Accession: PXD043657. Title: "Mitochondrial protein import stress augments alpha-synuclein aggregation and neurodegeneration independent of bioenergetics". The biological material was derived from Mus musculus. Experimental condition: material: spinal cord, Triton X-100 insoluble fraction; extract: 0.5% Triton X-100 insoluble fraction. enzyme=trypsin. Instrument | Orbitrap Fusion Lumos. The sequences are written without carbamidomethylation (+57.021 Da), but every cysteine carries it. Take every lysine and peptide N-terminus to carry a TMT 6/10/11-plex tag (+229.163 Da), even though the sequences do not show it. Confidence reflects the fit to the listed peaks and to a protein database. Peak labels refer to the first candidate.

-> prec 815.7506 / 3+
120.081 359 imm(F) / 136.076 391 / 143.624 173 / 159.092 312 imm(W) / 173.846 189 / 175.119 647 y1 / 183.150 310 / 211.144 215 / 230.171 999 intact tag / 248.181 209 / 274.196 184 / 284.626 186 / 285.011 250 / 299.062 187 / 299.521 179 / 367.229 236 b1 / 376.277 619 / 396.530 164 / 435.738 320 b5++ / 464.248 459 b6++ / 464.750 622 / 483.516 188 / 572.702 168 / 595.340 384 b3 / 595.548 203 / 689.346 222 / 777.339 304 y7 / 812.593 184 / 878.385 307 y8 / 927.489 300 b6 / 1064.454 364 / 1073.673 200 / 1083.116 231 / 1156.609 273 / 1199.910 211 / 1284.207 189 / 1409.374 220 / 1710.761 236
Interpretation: HVEFQGVEILWTGEEAESR
ID confidence: fairly high, 90%
Next best: none found
Molecular formula: C106[13C]4H166N27[15N]O35
Intensity explained: 41%
Bond coverage: 7 of 18
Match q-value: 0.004
From protein: PH and SEC7 domain-containing protein 3 (Psd3, Q2PFD7)
Protein positions: 290-308
Species: Mus musculus
Neutral mass: 2444.230 Da
Stretches of unproven order: V2-E3, F4-Q5, V7-W11, G13-S18